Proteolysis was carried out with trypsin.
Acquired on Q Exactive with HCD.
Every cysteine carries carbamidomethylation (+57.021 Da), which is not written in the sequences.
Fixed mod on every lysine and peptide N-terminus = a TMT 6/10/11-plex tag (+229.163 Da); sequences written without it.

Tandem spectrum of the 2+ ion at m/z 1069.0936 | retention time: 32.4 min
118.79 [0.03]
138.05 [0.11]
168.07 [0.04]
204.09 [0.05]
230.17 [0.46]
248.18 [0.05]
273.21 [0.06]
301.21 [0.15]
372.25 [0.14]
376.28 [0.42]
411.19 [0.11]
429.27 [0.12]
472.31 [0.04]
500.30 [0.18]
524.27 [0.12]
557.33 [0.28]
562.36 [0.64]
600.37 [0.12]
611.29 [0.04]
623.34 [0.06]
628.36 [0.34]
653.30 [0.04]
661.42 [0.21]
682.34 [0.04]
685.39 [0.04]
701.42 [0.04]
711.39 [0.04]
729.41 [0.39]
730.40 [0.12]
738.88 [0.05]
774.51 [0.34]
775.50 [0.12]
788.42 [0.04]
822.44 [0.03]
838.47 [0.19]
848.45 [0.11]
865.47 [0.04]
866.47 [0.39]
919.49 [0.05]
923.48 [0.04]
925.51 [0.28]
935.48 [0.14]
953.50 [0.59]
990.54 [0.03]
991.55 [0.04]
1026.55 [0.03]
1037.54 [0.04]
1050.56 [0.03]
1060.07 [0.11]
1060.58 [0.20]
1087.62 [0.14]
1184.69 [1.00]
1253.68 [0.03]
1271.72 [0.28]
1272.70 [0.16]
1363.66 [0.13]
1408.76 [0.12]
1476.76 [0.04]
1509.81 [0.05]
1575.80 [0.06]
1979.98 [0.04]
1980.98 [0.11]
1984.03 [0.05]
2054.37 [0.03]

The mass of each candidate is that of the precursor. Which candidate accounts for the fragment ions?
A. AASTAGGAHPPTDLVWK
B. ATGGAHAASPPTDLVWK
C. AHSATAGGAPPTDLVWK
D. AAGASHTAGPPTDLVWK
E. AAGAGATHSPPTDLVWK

Choice E, AAGAGATHSPPTDLVWK. Matching the b and y ions to the spectrum gives 15 for A, 16 for B, 16 for C, 17 for D and 24 for E.

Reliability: 99%
Ions assigned: 230.17 -> cleaved tag | 273.21 -> a1 | 301.21 -> b1 | 372.25 -> b2 | 376.28 -> y1 | 411.19 -> int(PPTD) | 429.27 -> b3 | 472.31 -> a4 | 500.30 -> b4 | 524.27 -> int(PPTDL) | 557.33 -> b5 | 562.36 -> y2 | 600.37 -> a6 | 623.34 -> int(PPTDLV) | 628.36 -> b6 | 661.42 -> y3 | 682.34 -> b13^2 | 711.39 -> b7-H2O | 729.41 -> b7 | 738.88 -> b14^2 | 774.51 -> y4 | 788.42 -> b15^2 | 838.47 -> a8 | 848.45 -> b8-H2O | 866.47 -> b8 | 925.51 -> a9 | 935.48 -> b9-H2O | 953.50 -> b9 | 1050.56 -> b10 | 1060.07 -> parent-H2O^2 | 1060.58 -> parent-NH3^2 | 1087.62 -> y7 | 1184.69 -> y8 | 1253.68 -> y9-H2O | 1271.72 -> y9 | 1363.66 -> b13 | 1408.76 -> y10 | 1476.76 -> b14 | 1509.81 -> y11